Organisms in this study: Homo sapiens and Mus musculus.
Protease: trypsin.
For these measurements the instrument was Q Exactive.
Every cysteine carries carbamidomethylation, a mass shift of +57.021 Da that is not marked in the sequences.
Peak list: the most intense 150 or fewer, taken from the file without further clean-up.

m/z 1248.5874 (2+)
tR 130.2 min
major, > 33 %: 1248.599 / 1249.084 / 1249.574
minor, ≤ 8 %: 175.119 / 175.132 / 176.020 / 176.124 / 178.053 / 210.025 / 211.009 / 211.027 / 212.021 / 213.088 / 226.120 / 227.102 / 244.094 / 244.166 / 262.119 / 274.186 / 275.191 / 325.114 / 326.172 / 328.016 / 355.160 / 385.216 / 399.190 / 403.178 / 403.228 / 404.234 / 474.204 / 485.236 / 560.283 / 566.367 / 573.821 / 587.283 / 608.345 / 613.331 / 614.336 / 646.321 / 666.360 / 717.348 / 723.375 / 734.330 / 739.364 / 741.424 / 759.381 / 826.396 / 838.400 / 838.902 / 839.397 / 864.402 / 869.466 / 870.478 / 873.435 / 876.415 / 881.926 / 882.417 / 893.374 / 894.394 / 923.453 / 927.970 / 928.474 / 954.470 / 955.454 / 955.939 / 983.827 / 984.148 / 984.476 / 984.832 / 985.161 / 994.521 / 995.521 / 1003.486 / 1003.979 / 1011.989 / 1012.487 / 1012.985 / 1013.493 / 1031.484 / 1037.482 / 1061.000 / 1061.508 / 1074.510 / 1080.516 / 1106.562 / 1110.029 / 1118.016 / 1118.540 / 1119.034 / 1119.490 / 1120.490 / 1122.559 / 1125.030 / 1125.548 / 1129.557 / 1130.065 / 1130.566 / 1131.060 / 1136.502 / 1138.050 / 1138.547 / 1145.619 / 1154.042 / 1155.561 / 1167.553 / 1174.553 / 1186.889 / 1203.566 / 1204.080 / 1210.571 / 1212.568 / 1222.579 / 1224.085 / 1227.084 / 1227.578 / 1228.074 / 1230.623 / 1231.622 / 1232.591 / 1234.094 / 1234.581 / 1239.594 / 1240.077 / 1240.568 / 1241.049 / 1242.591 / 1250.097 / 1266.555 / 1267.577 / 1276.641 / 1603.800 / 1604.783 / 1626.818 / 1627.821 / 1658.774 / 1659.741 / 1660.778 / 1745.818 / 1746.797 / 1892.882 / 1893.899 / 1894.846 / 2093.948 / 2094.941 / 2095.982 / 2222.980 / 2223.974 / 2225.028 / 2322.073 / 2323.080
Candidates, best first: {"FNPDIFSPGVRFPESCQDEVR": "very strong"}
Monoisotopic mass: 2495.1540 Da
Explained intensity: 17%
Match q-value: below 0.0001
Precursor neutral mass: 2495.160 Da
Residues whose order the peaks leave open: F1-N2, P3-D4, P8-V10, P13-E14, S15-C16, Q17-D18
What each peak is: y1 at 175.119 | y1 isotope at 176.124 | b2 at 262.119 | y2 at 274.186 | y2 isotope at 275.191 | PDI internal at 326.172 | y3-H2O at 385.216 | y3 at 403.228 | y3 isotope at 404.234 | b4 at 474.204 | b5 at 587.283 | y5 at 646.321 | y14++ at 838.400 | y14++ isotope at 838.902 | y14++ 2nd isotope at 839.397 | y15++ at 881.926 | y7 at 893.374 | y16++ at 955.454 | y17-NH3++ at 1003.486 | y17-NH3++ isotope at 1003.979 | y17++ at 1011.989 | y17++ isotope at 1012.487 | y17++ 2nd isotope at 1012.985 | y17++ 3rd isotope at 1013.493 | y18-NH3++ at 1061.000 | y18-NH3++ isotope at 1061.508 | b10 at 1074.510 | y19++ at 1118.016 | y9 at 1119.490 | y9 isotope at 1120.490 | b11 at 1230.623 | b11 isotope at 1231.622 | precursor-H2O++ at 1239.594 | precursor-NH3++ at 1240.077 | y10 at 1266.555 | b14 at 1603.800 | y14-NH3 at 1658.774 | y15-NH3 at 1745.818 | y16-NH3 at 1892.882 | y16-NH3 isotope at 1893.899 | b18 at 2093.948 | b18 isotope at 2094.941 | b19 at 2222.980 | b19 isotope at 2223.974 | b20 at 2322.073 | b20 isotope at 2323.080